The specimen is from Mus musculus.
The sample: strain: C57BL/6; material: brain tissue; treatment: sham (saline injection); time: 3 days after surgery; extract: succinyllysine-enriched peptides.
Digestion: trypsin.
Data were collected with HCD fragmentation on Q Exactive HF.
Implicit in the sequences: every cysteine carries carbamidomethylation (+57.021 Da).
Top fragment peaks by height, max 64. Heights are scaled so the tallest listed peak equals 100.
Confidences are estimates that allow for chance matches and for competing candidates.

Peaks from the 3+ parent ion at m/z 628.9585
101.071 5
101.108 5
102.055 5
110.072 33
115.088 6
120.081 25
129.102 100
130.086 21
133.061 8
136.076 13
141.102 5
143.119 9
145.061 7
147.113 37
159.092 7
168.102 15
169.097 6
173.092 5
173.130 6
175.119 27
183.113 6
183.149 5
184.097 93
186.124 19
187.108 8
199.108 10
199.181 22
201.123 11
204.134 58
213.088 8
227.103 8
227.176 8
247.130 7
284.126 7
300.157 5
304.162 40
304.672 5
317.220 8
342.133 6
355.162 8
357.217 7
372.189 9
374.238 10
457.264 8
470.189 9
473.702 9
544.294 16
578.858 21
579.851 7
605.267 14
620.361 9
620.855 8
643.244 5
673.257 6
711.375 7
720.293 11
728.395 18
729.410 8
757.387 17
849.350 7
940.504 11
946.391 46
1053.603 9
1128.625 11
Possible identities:
1) IKDPDAAK(+100.02)PEDWDER (secure)
Calculated monoisotopic mass: 1883.8537 Da; Precursor error: -0.0 ppm; Share of listed intensity explained: 19%; Bonds covered: 8 of 14; Species: Mus musculus; Neutral mass: 1883.854 Da; Residues the ladder does not order: I1-D3, P4-A7, W12-D13
Assigned peaks:
| m/z | ion |
|---|---|
| 101.108 | K immonium |
| 102.055 | E immonium |
| 159.092 | W immonium |
| 175.119 | y1 |
| 304.162 | y2 |
| 357.217 | b3 |
| 473.702 | y7++ |
| 605.267 | y4 |
| 711.375 | b7 |
| 720.293 | y5 |
| 849.350 | y6 |
| 946.391 | y7 |